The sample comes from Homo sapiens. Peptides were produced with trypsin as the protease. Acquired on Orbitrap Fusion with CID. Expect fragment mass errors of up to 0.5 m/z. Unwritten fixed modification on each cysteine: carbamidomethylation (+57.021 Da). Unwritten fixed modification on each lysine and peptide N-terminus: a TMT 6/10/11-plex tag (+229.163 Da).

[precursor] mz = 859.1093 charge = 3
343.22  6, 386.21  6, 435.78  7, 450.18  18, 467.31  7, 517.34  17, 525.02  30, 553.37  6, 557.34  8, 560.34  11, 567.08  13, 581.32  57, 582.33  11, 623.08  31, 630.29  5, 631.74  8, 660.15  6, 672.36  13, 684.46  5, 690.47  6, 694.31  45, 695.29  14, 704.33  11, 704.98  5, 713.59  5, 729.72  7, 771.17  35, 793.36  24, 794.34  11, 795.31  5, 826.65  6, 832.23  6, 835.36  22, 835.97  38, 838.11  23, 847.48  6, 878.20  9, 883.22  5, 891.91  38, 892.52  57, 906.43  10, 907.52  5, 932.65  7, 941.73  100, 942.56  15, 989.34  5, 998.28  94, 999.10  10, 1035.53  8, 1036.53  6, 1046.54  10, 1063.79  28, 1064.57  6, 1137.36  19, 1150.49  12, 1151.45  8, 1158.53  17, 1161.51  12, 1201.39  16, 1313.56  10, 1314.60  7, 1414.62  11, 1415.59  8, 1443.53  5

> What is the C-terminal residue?
Arginine [R].

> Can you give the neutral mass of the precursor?
Evaluating 3 × (m/z − 1.00728) gives 2574.306 Da.

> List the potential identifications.
IPIHNEDITYDELVLMM(ox)QR
Estimated confidence: 0.95

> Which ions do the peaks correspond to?
343.22 [b1]; 450.18 [y3]; 467.31 [b6++]; 525.02 [b7++]; 553.37 [b3]; 581.32 [y4 or b8++]; 623.08 [b9-H2O++]; 631.74 [b9++]; 672.36 [b4-H2O]; 690.47 [b4]; 694.31 [y5]; 695.29 [y5 iso1]; 704.33 [b10-H2O++]; 713.59 [b10++]; 771.17 [b11++]; 793.36 [y6]; 794.34 [y6 iso1]; 835.36 [b12++]; 891.91 [b13++]; 906.43 [y7]; 907.52 [y7 iso1]; 932.65 [b14-H2O++]; 941.73 [b14++]; 998.28 [b15++]; 1035.53 [y8]; 1036.53 [y8 iso1]; 1063.79 [b16++]; 1137.36 [b17++]; 1150.49 [y9]; 1151.45 [y9 iso1]; 1161.51 [b8]; 1201.39 [b18++]; 1313.56 [y10]; 1314.60 [y10 iso1]; 1414.62 [y11]; 1415.59 [y11 iso1]

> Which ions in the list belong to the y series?
y3, y5, y6, y7, y8, y9, y10 and y11.